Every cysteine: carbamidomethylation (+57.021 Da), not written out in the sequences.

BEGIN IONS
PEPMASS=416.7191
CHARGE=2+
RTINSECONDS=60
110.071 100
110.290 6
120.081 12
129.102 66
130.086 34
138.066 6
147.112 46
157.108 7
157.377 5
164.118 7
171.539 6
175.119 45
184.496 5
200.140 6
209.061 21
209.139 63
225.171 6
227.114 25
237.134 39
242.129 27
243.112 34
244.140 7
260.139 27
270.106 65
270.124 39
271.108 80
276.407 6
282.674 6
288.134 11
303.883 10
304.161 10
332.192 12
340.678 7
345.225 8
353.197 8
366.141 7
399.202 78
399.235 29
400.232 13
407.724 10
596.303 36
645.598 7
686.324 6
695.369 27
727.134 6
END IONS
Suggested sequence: HVYTNAK
ID confidence: fairly confident
Mods: none; Elemental formula: C37H57N11O11; Calculated mass: 831.4239 Da; Precursor error: -0.3 ppm; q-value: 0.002; Source protein: Ubiquitin carboxyl-terminal hydrolase 16 (USP16, Q9Y5T5); Residues: 675-681; Order not fixed by the main ion series: Y3-T4, N5-A6
Labelled peaks:
m/z 110.071: immonium H
m/z 129.102: y1-H2O
m/z 130.086: y1-NH3
m/z 147.112: y1
m/z 200.140: y2-H2O
m/z 209.139: a2
m/z 237.134: b2
m/z 332.192: y3
m/z 596.303: y5
m/z 686.324: b6
m/z 695.369: y6

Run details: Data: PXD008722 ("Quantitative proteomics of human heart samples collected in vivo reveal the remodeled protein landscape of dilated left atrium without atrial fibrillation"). Taxon: Homo sapiens. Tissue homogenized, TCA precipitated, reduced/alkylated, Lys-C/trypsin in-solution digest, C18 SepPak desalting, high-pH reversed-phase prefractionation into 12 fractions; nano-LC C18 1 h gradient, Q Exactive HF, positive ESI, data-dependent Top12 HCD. Recorded for this sample: material: right atrium biopsy; clinical group: mitral valve regurgitation; fraction: 9. For digestion, trypsin was used. Note that fragmentation was by HCD.